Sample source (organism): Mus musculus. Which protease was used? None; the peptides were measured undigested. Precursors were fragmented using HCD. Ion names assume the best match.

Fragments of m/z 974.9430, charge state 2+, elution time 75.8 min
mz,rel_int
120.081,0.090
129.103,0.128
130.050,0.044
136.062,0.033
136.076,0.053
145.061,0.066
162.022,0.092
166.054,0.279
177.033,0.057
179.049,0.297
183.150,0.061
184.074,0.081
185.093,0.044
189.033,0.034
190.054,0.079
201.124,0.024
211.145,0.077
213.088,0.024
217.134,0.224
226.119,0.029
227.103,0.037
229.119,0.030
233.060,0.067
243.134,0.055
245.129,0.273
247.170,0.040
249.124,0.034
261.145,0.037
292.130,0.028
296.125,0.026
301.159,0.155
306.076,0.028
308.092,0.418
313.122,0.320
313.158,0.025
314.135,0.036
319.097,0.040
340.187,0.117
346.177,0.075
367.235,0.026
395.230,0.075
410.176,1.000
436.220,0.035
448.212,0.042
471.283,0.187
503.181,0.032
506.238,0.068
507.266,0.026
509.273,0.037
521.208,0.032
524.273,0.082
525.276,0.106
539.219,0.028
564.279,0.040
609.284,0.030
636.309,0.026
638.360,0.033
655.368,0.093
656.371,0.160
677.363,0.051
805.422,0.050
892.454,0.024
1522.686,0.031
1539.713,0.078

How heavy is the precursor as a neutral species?
Neutral mass = 2 × (m/z − 1.00728) = 1947.871 Da.

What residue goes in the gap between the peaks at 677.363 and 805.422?
The residue matching the gap of 128.059 is glutamine (Q), residue mass 128.059.

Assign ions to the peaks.
410.176 = y3+; 313.122 = y2+; 166.054 = y1+; 120.081 = immonium F; 1539.713 = b13+; 346.177 = y3-CH4SO+; 145.061 = b2+; 136.076 = immonium Y; 677.363 = b6+; 805.422 = b7+; 564.279 = b5+; 436.220 = b4+; 249.124 = y2-CH4SO+; 521.208 = y4-H2O+; 1522.686 = b13-NH3+; 539.219 = y4+; 892.454 = b8+

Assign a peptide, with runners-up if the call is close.
SGKYQLQSQENFEPFM[Oxidation]
Match confidence: very strong

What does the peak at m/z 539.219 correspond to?
The signal at m/z 539.219 is annotated y4+: the last 4 residues (EPFM), charge 1+.

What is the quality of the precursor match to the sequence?
Theoretical m/z = 974.9409, thus error = +2.1 ppm.

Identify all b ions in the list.
b2, b4, b5, b6, b7, b8 and b13.

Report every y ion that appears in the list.
y1, y2, y3 and y4.